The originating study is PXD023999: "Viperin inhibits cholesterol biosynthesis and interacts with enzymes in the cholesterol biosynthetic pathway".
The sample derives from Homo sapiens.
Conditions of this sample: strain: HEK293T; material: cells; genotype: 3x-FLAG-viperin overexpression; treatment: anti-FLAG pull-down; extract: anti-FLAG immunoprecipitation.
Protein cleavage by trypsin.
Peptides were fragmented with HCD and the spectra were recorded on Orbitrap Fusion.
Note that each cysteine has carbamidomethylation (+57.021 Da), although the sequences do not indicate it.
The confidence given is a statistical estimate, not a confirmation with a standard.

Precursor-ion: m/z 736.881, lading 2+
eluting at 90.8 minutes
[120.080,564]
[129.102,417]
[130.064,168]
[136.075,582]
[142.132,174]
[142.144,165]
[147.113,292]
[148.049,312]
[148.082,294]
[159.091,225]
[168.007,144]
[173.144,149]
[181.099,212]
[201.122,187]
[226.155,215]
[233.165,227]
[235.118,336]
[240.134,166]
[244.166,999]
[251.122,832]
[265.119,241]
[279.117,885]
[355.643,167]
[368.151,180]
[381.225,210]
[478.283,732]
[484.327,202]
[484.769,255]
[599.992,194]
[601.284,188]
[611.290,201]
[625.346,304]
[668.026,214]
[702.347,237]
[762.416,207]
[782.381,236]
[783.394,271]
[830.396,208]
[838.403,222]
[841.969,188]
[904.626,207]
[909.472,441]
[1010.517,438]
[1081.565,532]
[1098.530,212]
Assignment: MFIATFHFPHPK, firm
Formula: C73H101N17O14S
Monoisotopic mass: 1471.7435 Da
Bond coverage: 10 of 11
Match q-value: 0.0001
Measured neutral mass: 1471.747 Da
Matched peaks:
147.113,y1
244.166,y2
381.225,y3
478.283,y4
625.346,y5
762.416,y6
909.472,y7
1010.517,y8
1081.565,y9
279.117,b2
129.102,y1-H2O
226.155,y2-H2O
830.396,b7-H2O
251.122,a2
235.118,int(PH)
120.080,immonium F